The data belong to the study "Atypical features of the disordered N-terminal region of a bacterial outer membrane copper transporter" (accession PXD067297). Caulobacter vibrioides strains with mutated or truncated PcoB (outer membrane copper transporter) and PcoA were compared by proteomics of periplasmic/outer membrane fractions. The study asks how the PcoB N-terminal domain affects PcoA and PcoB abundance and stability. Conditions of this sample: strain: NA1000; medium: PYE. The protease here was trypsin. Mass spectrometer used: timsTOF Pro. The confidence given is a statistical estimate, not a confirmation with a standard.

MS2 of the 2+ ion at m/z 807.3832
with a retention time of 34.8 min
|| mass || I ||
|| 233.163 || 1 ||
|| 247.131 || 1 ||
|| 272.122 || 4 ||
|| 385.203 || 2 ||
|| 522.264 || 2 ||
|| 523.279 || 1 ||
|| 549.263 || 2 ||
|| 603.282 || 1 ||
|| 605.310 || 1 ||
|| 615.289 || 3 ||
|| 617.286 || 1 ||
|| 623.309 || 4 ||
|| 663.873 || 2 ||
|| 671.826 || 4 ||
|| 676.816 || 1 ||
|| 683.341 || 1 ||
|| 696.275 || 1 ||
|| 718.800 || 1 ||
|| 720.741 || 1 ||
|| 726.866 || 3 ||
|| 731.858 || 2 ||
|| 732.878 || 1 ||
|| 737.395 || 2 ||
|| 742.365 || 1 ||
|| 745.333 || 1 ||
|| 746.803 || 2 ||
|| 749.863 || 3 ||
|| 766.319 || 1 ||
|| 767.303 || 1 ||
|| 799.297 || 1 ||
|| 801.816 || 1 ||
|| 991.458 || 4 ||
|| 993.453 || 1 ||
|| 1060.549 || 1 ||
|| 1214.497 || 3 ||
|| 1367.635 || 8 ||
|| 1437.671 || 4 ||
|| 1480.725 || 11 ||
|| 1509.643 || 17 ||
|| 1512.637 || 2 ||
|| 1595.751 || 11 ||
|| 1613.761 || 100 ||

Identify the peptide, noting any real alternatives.
DGVLHTPKPDC[Carbamidomethyl]FLD
Certainty: high
Could also be: -

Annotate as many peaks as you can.
y2+ = 247.131; b3+ = 272.122; b4+ = 385.203; b5+ = 522.264; b6-H2O+ = 605.310; y10++ = 615.289; b6+ = 623.309; y11++ = 671.826; b13-H2O++ = 731.858; internal PKPDC[Carbamidomethyl]F = 745.333; y13++ = 749.863; y6+ = 766.319; y8+ = 991.458; b10+ = 1060.549; b12+ = 1367.635; b13+ = 1480.725; p+ = 1613.761